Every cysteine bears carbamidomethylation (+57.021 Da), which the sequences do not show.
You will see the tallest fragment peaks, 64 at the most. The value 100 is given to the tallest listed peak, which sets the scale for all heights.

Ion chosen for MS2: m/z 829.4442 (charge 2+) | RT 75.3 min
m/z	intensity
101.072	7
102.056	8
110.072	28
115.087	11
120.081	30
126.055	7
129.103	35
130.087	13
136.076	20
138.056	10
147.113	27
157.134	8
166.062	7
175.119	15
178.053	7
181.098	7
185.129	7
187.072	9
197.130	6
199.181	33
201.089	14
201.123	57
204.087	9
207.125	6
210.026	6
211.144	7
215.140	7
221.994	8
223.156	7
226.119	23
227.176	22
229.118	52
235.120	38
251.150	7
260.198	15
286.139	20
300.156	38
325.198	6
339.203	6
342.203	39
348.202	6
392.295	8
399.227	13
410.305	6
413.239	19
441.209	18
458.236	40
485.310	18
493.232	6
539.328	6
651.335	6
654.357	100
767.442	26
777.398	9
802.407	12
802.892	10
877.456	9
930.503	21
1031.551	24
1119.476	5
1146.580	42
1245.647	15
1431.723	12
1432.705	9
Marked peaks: 458.236: y4 | 654.357: y6 | 767.442: y7 | 930.503: y8 | 1031.551: y9 | 1146.580: y10 | 1245.647: y11 | 1431.723: y13 | 227.176: b2 | 342.203: b3 | 413.239: b4 | 441.209: y4-NH3 | 199.181: a2 | 286.139: int(DAV) | 300.156: int(LDA) | 325.198: int(PAR) | 493.232: int(DTYI) | 136.076: Imm-Y
Peptide: LLDAVDTYIPVPARD, 0.99
Calculated monoisotopic mass: 1656.8723 Da
Explained intensity: 45%
From protein: Elongation factor Tu, mitochondrial (TUFM, P49411)
Position in protein: 242-256

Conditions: The biological source of the sample is Homo sapiens. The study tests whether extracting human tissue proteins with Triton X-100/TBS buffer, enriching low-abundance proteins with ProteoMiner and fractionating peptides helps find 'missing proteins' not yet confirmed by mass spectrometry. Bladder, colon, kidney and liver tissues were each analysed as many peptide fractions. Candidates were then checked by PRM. Conditions of this sample: material: colon tissue; method: LC-MS/MS, Q Exactive HF. Fragmentation method: HCD.